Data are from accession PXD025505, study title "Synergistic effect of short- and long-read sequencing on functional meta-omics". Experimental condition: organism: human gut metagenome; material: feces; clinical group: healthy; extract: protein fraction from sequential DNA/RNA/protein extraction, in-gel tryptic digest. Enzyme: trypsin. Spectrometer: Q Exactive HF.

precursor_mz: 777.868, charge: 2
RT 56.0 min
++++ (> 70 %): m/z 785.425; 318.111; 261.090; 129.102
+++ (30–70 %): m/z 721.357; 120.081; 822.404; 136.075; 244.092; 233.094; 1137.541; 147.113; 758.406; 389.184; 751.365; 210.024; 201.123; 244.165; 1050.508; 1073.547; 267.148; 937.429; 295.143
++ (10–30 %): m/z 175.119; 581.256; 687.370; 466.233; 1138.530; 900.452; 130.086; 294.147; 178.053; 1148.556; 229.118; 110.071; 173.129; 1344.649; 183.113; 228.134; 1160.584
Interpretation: MEGVSDIAGIDTAM[Oxidation]K isolated at M+1
How sure: 90%
Bonds covered: 10 of 14
Observed mass: 1553.721 Da (M+1 peak)
Fragment annotation:
129.10	y(1)-H2O
130.09	y(1)-NH3
147.11	y(1)
233.09	a(2)
261.09	b(2)
294.15	y(2)
318.11	b(3)
466.23	y(4)
581.26	y(5)
687.37	y(7)-CH4SO
751.37	y(7)
758.41	y(8)-CH4SO
822.40	y(8)
1050.51	y(10)
1073.55	y(11)-CH4SO
1137.54	y(11)